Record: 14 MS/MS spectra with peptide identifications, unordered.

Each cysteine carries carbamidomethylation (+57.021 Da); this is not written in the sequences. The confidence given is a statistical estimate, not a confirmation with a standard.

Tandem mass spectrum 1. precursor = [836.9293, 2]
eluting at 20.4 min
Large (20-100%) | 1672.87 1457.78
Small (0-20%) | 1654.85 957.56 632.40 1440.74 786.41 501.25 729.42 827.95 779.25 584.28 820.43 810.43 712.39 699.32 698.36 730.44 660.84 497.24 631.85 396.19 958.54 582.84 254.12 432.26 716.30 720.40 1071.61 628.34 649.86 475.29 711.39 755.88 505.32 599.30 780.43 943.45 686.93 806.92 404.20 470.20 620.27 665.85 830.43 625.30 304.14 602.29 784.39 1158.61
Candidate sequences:
  TNPTTSNPEVSIREK [strong, 90%]
Molecular formula: C69H117N21O27
Calculated mass: 1671.8428 Da
Cleavages seen: 5 of 14
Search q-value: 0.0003
Protein match: ATP synthase subunit beta, chloroplastic (atpB, P19366)
Precursor neutral mass: 1671.844 Da
Fragment ions: 396.19 -> b4-18 | 432.26 -> y3 | 497.24 -> b5-18 | 584.28 -> b6-18 | 602.29 -> b6 | 720.40 -> y13-18(2+) | 786.41 -> y14(2+) | 1158.61 -> y10 | 1440.74 -> y13-17 | 1457.78 -> y13 | 1672.87 -> precursor

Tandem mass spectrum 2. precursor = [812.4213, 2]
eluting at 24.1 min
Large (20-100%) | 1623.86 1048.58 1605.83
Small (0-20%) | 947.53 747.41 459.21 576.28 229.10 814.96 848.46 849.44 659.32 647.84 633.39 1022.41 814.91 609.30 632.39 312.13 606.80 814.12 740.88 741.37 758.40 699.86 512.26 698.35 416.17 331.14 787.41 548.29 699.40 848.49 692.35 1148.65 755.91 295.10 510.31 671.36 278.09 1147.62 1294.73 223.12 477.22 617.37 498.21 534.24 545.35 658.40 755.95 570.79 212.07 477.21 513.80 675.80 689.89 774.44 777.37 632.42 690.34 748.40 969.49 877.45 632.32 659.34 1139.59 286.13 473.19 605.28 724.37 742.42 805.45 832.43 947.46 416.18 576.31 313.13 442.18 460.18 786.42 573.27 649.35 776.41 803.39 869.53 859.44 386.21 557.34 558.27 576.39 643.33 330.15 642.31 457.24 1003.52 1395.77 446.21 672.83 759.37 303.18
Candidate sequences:
  NNTFVTVTDSKGNVK [very strong, 99%]
Molecular formula: C69H114N20O25
Calculated mass: 1622.8264 Da
Cleavages seen: 9 of 14
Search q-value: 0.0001
Precursor neutral mass: 1622.828 Da
Fragment ions: 212.07 -> b2-17 | 229.10 -> b2 | 312.13 -> b3-18 | 459.21 -> b4-18 | 460.18 -> b4-17 | 477.21 -> b4 | 545.35 -> y5 | 548.29 -> a5 | 558.27 -> b5-18 | 576.28 -> b5 | 632.39 -> y6 | 659.32 -> b6-18 | 689.89 -> y13-17(2+) | 747.41 -> y7 | 758.40 -> b7-18 | 759.37 -> b7-17 | 776.41 -> b7 | 848.46 -> y8 | 859.44 -> b8-18 | 877.45 -> b8 | 947.53 -> y9 | 1048.58 -> y10 | 1147.62 -> y11 | 1294.73 -> y12 | 1395.77 -> y13 | 1623.86 -> precursor

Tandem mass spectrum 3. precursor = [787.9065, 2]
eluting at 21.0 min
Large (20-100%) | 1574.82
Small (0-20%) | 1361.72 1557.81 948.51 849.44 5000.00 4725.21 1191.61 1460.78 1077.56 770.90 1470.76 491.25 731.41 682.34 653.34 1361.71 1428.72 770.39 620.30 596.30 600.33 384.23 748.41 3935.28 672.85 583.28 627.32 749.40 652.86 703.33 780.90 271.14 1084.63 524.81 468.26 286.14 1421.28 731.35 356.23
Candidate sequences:
  NVGLNEVTKEQSEK [strong, 90%]
Molecular formula: C65H111N19O26
Calculated mass: 1573.7948 Da
Cleavages seen: 10 of 13
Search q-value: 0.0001
Precursor neutral mass: 1573.798 Da
Fragment ions: 271.14 -> b3 | 356.23 -> a4 | 384.23 -> b4 | 491.25 -> y4 | 596.30 -> y10(2+) | 620.30 -> y5 | 627.32 -> b6 | 672.85 -> y12-17(2+) | 849.44 -> y7 | 948.51 -> y8 | 1077.56 -> y9 | 1191.61 -> y10 | 1361.71 -> y12 | 1428.72 -> b13 | 1460.78 -> y13 | 1574.82 -> precursor

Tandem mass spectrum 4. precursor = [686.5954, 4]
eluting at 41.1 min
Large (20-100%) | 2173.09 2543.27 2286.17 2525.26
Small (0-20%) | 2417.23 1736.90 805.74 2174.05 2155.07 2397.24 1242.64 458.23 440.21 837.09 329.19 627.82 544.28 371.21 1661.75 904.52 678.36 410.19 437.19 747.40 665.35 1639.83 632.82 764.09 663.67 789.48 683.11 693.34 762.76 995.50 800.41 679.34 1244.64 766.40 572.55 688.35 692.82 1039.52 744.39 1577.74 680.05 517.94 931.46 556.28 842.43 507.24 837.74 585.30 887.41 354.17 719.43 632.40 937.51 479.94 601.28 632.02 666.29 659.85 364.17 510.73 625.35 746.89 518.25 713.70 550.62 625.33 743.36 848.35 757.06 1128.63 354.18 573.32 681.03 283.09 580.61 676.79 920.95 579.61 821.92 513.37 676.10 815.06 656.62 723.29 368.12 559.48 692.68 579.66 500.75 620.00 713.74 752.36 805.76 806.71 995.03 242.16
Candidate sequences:
  SLQELPSDHPFHISNHDFELKPR [very strong, 99%]
Molecular formula: C123H183N35O37
Calculated mass: 2742.3514 Da
Cleavages seen: 14 of 22
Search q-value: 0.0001
Precursor neutral mass: 2742.352 Da
Fragment ions: 329.19 -> b3 | 440.21 -> b4-18 | 458.23 -> b4 | 625.33 -> y15(3+) | 663.67 -> y16(3+) | 678.36 -> y11(2+) | 692.68 -> y17(3+) | 746.89 -> y12(2+) | 789.48 -> y6 | 805.74 -> y20(3+) | 904.52 -> y7 | 1242.64 -> y10 | 1639.83 -> y13 | 1736.90 -> y14 | 2155.07 -> y18-18 | 2173.09 -> y18 | 2286.17 -> y19 | 2397.24 -> y20-18 | 2525.26 -> y21-18 | 2543.27 -> y21

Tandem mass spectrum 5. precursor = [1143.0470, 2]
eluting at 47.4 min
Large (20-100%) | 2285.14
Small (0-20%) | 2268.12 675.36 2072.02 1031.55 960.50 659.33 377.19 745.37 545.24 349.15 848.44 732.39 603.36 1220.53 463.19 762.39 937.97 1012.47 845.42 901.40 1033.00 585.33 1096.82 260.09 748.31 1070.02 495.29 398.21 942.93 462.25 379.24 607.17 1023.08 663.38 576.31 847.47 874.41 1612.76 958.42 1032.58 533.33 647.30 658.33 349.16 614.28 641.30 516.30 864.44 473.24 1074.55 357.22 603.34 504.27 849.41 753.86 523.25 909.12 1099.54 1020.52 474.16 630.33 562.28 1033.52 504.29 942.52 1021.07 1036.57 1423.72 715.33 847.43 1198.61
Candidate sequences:
  VNYANISTNNYALDEVEEVK [strong, 90%]
Molecular formula: C99H153N25O37
Calculated mass: 2284.0859 Da
Cleavages seen: 10 of 19
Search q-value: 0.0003
Precursor neutral mass: 2284.079 Da
Fragment ions: 349.15 -> NYA internal | 357.22 -> y3-18 | 377.19 -> b3 | 504.27 -> y4 | 545.24 -> b5-17 | 585.33 -> y5-18 | 603.34 -> y5 | 658.33 -> b6-17 | 675.36 -> b6 | 732.39 -> y6 | 745.37 -> b7-17 | 753.86 -> y13-17(2+) | 762.39 -> b7 | 845.42 -> b8-18 | 847.43 -> y7 | 960.50 -> y8 | 1031.55 -> y9 | 2072.02 -> y18 | 2285.14 -> precursor

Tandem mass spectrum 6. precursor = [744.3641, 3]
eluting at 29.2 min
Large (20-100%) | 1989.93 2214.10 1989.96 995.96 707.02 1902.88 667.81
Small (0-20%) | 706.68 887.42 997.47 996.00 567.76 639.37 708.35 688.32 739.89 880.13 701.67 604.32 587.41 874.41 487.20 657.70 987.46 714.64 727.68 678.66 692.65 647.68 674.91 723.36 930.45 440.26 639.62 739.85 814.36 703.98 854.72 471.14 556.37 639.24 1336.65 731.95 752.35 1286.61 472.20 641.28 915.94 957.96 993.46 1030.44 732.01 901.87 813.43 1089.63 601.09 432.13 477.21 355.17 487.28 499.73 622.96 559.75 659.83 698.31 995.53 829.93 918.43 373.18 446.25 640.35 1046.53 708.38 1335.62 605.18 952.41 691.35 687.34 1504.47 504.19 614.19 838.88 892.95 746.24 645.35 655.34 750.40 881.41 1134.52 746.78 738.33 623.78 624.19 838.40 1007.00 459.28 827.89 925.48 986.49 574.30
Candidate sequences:
  LKSEDNPLSLHCEEKFER [strong, 90%]
Molecular formula: C95H151N27O33S
Calculated mass: 2230.0688 Da
Cleavages seen: 8 of 17
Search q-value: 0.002
Precursor neutral mass: 2230.070 Da
Fragment ions: 440.26 -> b4-18 | 567.76 -> y8(2+) | 667.81 -> y10(2+) | 687.34 -> b6 | 691.35 -> y5-17 | 706.68 -> y17(3+) | 707.02 -> y17(3+) iso1 | 708.38 -> y5 | 887.42 -> y14(2+) | 1134.52 -> y8 | 1902.88 -> y15 | 1989.93 -> y16

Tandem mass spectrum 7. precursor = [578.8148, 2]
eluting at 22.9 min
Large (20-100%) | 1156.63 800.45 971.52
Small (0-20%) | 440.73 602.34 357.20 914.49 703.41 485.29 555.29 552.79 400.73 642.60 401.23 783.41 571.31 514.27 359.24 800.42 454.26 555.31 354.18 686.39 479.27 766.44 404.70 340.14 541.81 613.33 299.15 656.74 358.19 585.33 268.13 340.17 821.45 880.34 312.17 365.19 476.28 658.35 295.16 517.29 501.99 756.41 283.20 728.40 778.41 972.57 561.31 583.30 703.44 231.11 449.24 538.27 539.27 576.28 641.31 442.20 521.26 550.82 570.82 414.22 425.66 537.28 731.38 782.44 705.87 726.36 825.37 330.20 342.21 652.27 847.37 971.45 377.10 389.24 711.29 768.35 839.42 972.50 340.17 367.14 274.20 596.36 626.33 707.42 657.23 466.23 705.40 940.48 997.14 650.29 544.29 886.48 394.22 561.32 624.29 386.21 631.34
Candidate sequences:
  GKGNPTGWIAR [very strong, 99%]
Molecular formula: C51H81N17O14
Calculated mass: 1155.6149 Da
Cleavages seen: 5 of 10
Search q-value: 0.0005
Precursor neutral mass: 1155.615 Da
Fragment ions: 340.17 -> b4-17 | 342.21 -> y3-17 | 357.20 -> b4 | 359.24 -> y3 | 400.73 -> y7(2+) | 449.24 -> y8-17(2+) | 537.28 -> b6-18 | 538.27 -> b6-17 | 555.29 -> b6 | 602.34 -> y5 | 782.44 -> y7-18 | 783.41 -> y7-17 | 800.45 -> y7 | 914.49 -> y8 | 971.52 -> y9 | 1156.63 -> precursor

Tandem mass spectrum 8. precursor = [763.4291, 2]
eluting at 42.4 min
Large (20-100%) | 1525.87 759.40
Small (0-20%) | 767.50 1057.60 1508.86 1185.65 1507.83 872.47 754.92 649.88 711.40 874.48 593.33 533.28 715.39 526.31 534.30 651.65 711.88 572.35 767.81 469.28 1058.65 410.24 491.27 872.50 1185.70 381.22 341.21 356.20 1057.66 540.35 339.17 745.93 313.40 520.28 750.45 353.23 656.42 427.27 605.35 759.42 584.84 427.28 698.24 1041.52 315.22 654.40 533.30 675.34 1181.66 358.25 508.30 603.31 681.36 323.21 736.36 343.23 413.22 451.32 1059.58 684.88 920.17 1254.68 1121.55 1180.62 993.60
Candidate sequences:
  NLLQGKIPEGFGPR [strong, 90%]
Molecular formula: C69H112N20O19
Calculated mass: 1524.8413 Da
Cleavages seen: 7 of 13
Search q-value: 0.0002
Precursor neutral mass: 1524.844 Da
Fragment ions: 323.21 -> b3-18 | 341.21 -> b3 | 469.28 -> b4 | 508.30 -> b5-18 | 520.28 -> y10-18(2+) | 533.28 -> y5 | 593.33 -> y11(2+) | 649.88 -> y12(2+) | 654.40 -> b6 | 750.45 -> b7-17 | 754.92 -> precursor-17(2+) | 759.40 -> y7 | 767.50 -> b7 | 872.47 -> y8 | 993.60 -> b9 | 1057.60 -> y10 | 1180.62 -> b11-17 | 1185.65 -> y11 | 1254.68 -> b12 | 1525.87 -> precursor

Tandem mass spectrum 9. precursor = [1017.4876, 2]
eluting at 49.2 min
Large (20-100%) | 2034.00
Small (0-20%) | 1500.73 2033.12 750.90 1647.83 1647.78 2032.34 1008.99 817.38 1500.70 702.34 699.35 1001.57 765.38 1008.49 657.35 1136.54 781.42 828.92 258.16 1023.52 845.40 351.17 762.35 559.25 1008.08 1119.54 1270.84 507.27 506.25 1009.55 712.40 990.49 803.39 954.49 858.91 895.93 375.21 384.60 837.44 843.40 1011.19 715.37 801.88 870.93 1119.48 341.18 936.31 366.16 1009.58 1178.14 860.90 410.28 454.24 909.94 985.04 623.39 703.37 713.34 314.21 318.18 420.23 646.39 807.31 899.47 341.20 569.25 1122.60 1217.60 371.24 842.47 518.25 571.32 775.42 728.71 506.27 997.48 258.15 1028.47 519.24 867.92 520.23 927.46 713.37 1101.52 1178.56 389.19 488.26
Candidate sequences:
  EGLSFPADVYLEGTDQHR [strong, 90%]
Molecular formula: C89H132N24O31
Calculated mass: 2032.9490 Da
Cleavages seen: 6 of 17
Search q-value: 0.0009
Precursor neutral mass: 2032.961 Da
Fragment ions: 702.34 -> b7 | 713.34 -> y6 | 817.38 -> b8 | 858.91 -> y15-18(2+) | 867.92 -> y15(2+) | 1008.49 -> precursor-18(2+) | 1008.99 -> precursor-17(2+) | 1101.52 -> y9-17 | 1217.60 -> y10 | 1500.70 -> y13 | 1647.78 -> y14

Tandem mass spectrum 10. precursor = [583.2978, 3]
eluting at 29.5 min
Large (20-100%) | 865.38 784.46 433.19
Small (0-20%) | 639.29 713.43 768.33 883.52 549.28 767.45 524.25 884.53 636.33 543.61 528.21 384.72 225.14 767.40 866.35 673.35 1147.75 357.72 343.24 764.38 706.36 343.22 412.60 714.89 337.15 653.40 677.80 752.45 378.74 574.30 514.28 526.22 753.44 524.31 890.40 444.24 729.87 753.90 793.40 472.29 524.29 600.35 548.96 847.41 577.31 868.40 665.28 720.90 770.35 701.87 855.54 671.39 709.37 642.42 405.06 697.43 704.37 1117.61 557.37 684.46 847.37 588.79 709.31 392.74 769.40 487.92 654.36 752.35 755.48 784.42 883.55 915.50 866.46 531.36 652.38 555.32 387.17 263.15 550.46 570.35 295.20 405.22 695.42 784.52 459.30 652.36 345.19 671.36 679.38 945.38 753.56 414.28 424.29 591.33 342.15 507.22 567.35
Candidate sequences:
  TLKEIQAVPEDEGYR [strong, 90%]
Molecular formula: C76H122N20O27
Calculated mass: 1746.8788 Da
Cleavages seen: 7 of 14
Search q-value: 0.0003
Precursor neutral mass: 1746.872 Da
Fragment ions: 343.24 -> b3 | 392.74 -> b7(2+) | 433.19 -> y7(2+) | 507.22 -> y4-17 | 524.25 -> y4 | 555.32 -> b10(2+) | 567.35 -> b5-18 | 577.31 -> precursor-18(3+) | 639.29 -> y5 | 695.42 -> b6-18 | 713.43 -> b6 | 767.45 -> b7-17 | 768.33 -> y6 | 784.46 -> b7 | 847.37 -> y7-18 | 855.54 -> a8 | 865.38 -> y7 | 883.52 -> b8

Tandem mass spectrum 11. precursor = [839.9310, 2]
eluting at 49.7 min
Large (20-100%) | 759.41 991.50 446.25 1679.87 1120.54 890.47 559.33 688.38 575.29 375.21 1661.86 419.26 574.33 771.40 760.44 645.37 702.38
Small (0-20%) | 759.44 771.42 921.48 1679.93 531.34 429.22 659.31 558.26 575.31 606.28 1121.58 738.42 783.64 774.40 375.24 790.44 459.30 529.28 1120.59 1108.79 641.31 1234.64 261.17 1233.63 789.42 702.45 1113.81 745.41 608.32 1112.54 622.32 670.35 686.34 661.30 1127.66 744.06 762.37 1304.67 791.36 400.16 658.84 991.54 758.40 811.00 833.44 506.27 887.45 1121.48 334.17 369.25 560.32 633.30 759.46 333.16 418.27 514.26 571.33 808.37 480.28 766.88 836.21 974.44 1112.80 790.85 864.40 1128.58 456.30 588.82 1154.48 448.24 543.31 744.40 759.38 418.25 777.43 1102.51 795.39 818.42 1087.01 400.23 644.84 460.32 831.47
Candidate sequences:
  FLNALETMGGADQLAK [very strong, 99%]
Molecular formula: C73H119N19O24S
Calculated mass: 1677.8396 Da
Cleavages seen: 10 of 15
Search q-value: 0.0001
Precursor neutral mass: 1677.847 Da
Fragment ions: 375.21 -> b3 | 418.25 -> a4 | 429.22 -> b4-17 | 446.25 -> b4 | 459.30 -> y4 | 531.34 -> a5 | 559.33 -> b5 | 574.33 -> y5 | 608.32 -> y12-18(2+) | 645.37 -> y6 | 670.35 -> b6-18 | 688.38 -> b6 | 702.38 -> y7 | 759.41 -> y8 | 771.40 -> b7-18 | 789.42 -> b7 | 890.47 -> y9 | 991.50 -> y10 | 1102.51 -> y11-18 | 1120.54 -> y11 | 1233.63 -> y12 | 1304.67 -> y13

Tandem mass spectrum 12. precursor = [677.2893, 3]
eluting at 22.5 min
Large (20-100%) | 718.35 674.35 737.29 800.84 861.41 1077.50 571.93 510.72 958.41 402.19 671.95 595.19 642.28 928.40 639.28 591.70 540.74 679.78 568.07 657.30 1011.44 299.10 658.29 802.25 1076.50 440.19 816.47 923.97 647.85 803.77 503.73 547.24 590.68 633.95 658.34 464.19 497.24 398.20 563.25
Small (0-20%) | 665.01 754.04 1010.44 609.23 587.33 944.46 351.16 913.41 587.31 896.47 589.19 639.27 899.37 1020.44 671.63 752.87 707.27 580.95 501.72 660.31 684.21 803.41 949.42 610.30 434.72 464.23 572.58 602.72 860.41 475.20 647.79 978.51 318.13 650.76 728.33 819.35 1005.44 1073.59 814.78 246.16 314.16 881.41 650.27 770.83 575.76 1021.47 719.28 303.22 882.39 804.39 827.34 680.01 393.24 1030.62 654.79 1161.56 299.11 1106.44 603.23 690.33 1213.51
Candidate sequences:
  GGSDLKCYECGESGHFAR [strong, 90%]
Molecular formula: C83H124N26O30S2
Calculated mass: 2028.8418 Da
Cleavages seen: 8 of 17
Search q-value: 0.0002
Precursor neutral mass: 2028.846 Da
Fragment ions: 246.16 -> y2 | 299.10 -> b4-18 | 402.19 -> y7(2+) | 501.72 -> y9-18(2+) | 510.72 -> y9(2+) | 587.31 -> y5 | 671.63 -> precursor-17(3+) | 674.35 -> y6 | 800.84 -> y13(2+) | 860.41 -> y8 | 949.42 -> y16-18(2+) | 958.41 -> y16(2+) | 1010.44 -> b9 | 1020.44 -> y9

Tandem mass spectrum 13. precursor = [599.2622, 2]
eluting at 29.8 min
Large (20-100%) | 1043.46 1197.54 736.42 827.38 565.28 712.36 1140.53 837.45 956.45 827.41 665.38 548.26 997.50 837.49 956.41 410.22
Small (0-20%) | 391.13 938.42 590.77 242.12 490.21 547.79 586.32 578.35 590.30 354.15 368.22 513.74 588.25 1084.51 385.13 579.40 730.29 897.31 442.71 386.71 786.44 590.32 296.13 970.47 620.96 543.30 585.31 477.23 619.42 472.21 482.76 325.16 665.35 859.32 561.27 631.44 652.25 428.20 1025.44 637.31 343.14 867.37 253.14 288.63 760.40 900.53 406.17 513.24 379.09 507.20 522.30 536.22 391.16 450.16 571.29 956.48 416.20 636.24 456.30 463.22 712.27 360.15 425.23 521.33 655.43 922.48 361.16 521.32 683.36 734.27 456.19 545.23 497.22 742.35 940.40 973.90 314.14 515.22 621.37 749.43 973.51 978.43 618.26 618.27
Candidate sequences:
  GPSEDFNEFR [strong, 90%]
Molecular formula: C52H72N14O19
Calculated mass: 1196.5098 Da
Cleavages seen: 6 of 9
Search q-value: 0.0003
Precursor neutral mass: 1196.510 Da
Fragment ions: 242.12 -> b3 | 513.24 -> y8-18(2+) | 548.26 -> y4-17 | 565.28 -> y4 | 590.77 -> precursor-17(2+) | 712.36 -> y5 | 730.29 -> b7-17 | 827.38 -> y6 | 859.32 -> b8-17 | 938.42 -> y7-18 | 956.41 -> y7 | 1025.44 -> y8-18 | 1043.46 -> y8 | 1140.53 -> y9

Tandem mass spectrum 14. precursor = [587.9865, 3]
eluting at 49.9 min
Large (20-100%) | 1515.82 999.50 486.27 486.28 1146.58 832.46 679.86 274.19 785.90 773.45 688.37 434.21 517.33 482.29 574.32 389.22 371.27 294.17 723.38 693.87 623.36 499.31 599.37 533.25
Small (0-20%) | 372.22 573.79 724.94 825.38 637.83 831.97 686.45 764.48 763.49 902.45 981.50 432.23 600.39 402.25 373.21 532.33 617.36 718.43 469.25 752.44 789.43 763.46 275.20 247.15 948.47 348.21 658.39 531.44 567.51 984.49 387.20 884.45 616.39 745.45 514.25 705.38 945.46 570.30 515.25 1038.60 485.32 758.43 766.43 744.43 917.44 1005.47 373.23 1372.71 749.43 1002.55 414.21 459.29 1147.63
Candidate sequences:
  VFLQKFPEWTPDVR [very strong, 99%]
Molecular formula: C85H124N20O21
Calculated mass: 1760.9250 Da
Cleavages seen: 10 of 13
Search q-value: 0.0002
Precursor neutral mass: 1760.938 Da
Fragment ions: 247.15 -> b2 | 274.19 -> y2 | 294.17 -> y5(2+) | 373.23 -> b6-18(2+) | 387.20 -> y6(2+) | 389.22 -> y3 | 469.25 -> y4-17 | 486.27 -> y4 | 486.28 -> b8-18(2+) | 570.30 -> y5-17 | 573.79 -> y9(2+) | 599.37 -> b5-17 | 616.39 -> b5 | 637.83 -> y10(2+) | 745.45 -> b6-18 | 763.46 -> b6 | 785.90 -> b13-17(2+) | 902.45 -> y7 | 981.50 -> y8-18 | 999.50 -> y8 | 1146.58 -> y9 | 1515.82 -> y12

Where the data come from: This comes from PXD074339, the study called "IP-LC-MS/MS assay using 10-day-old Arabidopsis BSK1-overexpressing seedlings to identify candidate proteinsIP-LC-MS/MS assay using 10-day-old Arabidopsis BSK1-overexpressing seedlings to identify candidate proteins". The sample analysed here came from Arabidopsis thaliana. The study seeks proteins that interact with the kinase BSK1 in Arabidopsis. Recorded for this sample: material: seedlings; time: 10 days; extract: anti-GFP immunoprecipitation. The digest was prepared with trypsin. Measured on timsTOF Pro (CID).